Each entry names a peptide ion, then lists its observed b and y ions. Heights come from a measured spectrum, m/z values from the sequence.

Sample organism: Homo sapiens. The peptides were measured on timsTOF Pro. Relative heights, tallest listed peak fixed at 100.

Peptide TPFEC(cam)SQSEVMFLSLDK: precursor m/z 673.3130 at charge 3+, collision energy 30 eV
427.228 : 85.3 (y_7(2+))
476.762 : 100.0 (y_8(2+))
541.284 : 50.3 (y_9(2+))
853.449 : 16.9 (y_7)
937.372 : 43.5 (b_8)
1081.560 : 45.2 (y_9)

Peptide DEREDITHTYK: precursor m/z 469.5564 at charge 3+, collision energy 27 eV
274.645 : 24.2 (y_4(2+))
310.176 : 40.8 (y_2)
323.127 : 31.1 (b_5(2+))
381.711 : 23.6 (y_6(2+))
401.178 : 27.3 (b_3)
411.224 : 32.5 (y_3)
430.193 : 22.4 (b_7(2+))
498.723 : 22.3 (b_8(2+))
503.746 : 16.4 (y_8(2+))
530.221 : 43.6 (b_4)
548.283 : 20.5 (y_4)
549.247 : 34.0 (b_9(2+))
581.796 : 13.8 (y_9(2+))
630.778 : 15.3 (b_10(2+))
645.247 : 100.0 (b_5)
646.318 : 20.7 (y_10(2+))
649.330 : 54.2 (y_5)
758.332 : 36.7 (b_6)
762.414 : 11.4 (y_6)
859.379 : 18.2 (b_7)
877.441 : 6.5 (y_7)
996.438 : 3.4 (b_8)

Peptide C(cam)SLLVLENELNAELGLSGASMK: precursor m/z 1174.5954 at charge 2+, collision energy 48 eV
474.238 : 77.6 (b_4)
493.244 : 62.1 (y_5)
573.307 : 100.0 (b_5)
580.276 : 79.3 (y_6)
686.391 : 51.7 (b_6)
750.381 : 72.4 (y_8)
815.433 : 87.9 (b_7)
863.466 : 88.8 (y_9)
992.508 : 48.3 (y_10)
1177.588 : 80.2 (y_12)
1285.646 : 73.3 (b_11)

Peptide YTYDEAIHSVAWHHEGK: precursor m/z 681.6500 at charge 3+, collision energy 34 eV
265.118 : 68.6 (b_2)
470.236 : 91.5 (y_4)
482.243 : 66.7 (y_8(2+))
594.289 : 69.9 (y_10(2+))
607.295 : 76.5 (y_5)
650.831 : 36.6 (y_11(2+))
672.251 : 66.7 (b_5)
750.871 : 62.1 (y_13(2+))
808.384 : 100.0 (y_14(2+))
864.411 : 34.0 (y_7)
889.916 : 60.8 (y_15(2+))
940.440 : 69.9 (y_16(2+))
963.480 : 74.5 (y_8)
1050.512 : 40.5 (y_9)